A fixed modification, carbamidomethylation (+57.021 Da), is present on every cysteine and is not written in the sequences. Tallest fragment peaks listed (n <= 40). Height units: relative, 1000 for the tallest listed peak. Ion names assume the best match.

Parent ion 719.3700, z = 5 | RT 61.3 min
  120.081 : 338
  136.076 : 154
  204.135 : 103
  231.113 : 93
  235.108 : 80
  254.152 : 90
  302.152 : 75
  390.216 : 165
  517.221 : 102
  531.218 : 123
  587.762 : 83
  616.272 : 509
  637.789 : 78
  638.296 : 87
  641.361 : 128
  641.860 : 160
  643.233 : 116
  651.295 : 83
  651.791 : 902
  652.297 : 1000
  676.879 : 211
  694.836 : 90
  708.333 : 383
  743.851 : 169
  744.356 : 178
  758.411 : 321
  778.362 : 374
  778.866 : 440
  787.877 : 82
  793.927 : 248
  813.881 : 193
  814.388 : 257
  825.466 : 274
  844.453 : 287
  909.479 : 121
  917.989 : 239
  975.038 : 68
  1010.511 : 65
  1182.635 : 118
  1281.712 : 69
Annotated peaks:
m/z 204.135: y2 +GK
m/z 390.216: y3 +W
m/z 825.466: y7
m/z 1182.635: y10 +NSR
m/z 1281.712: y11 +V
m/z 641.361: y11 2+
m/z 676.879: y12 2+ +A
m/z 758.411: y13 2+ +Y
m/z 793.927: y14 2+ +A
m/z 844.453: y15 2+ +T
m/z 917.989: y16 2+ +F
m/z 787.877: b15 2+
m/z 909.479: y16-NH3 2+
m/z 235.108: int. AY
m/z 120.081: imm. F
m/z 136.076: imm. Y
m/z 641.860: y11 2+ isotope
Peptide candidates: {"MTHHHPTGYLGALASALFTAYAVNSRPPLQWGK": 0.90}
Mass error: -1.7 ppm
Explained intensity: 36%
From protein: ADP-ribosylhydrolase ARH1 (ADPRH, P54922)
Organism: Homo sapiens
Stretches of unproven order: M1-S15, A16-L17, N24-R26, P27-Q30, G32-K33

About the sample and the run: Organism of origin: Homo sapiens. The proteins underwent trypsin digestion. Fragmentation type: HCD.